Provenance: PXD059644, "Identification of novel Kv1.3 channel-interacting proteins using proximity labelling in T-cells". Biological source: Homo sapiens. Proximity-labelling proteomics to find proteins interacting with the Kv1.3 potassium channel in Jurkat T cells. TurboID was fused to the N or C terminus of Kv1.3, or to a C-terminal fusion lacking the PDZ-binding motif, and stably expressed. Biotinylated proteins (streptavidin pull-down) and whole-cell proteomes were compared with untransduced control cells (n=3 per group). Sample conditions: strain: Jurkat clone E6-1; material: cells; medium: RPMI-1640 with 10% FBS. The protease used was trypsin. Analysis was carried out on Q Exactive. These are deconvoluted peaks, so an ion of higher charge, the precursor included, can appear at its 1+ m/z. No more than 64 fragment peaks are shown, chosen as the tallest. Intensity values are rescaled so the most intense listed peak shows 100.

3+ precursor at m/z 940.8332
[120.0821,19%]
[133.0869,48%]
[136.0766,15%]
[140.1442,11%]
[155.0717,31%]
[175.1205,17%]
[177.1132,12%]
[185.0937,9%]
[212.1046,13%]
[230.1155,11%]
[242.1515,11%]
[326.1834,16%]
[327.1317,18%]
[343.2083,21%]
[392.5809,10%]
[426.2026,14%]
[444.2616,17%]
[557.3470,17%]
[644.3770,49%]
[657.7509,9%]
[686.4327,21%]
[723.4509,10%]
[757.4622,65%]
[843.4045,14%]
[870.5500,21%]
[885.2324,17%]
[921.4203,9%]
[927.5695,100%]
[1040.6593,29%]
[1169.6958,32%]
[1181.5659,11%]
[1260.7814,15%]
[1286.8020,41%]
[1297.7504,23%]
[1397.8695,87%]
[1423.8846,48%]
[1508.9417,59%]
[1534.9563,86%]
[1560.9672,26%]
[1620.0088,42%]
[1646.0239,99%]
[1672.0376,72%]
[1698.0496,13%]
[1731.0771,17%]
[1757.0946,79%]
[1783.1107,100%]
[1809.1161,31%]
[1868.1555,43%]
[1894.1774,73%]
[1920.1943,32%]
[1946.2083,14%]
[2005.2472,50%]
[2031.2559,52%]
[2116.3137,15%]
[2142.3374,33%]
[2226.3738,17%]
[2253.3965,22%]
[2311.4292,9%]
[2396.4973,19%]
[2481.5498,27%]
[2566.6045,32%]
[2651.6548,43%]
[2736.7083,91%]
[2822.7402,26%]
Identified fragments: 120.0821 immonium F, 175.1205 y(1), 185.0937 a(2), 326.1834 y(3)-NH3, 327.1317 b(3), 343.2083 y(3), 426.2026 b(4), 444.2616 y(4), 557.3470 y(5), 644.3770 y(6), 757.4622 y(7), 870.5500 y(8), 921.4203 b(8), 927.5695 y(9), 1040.6593 y(10), 1169.6958 y(11), 1181.5659 b(10), 1297.7504 y(12)
Candidates:
#1 DPNVTEQHFLTQLQELGILSLTPAR (confidence 99%)
Modifications: none
Molecular formula: C125H202N34O40
Calculated mass: 2819.4818 Da
Precursor mass error: -1.4 ppm
Share of listed intensity explained: 23%
Bond coverage: 15 of 24
From protein: NEDD4-binding protein 1 (N4BP1, O75113)
Precursor neutral mass: 2819.478 Da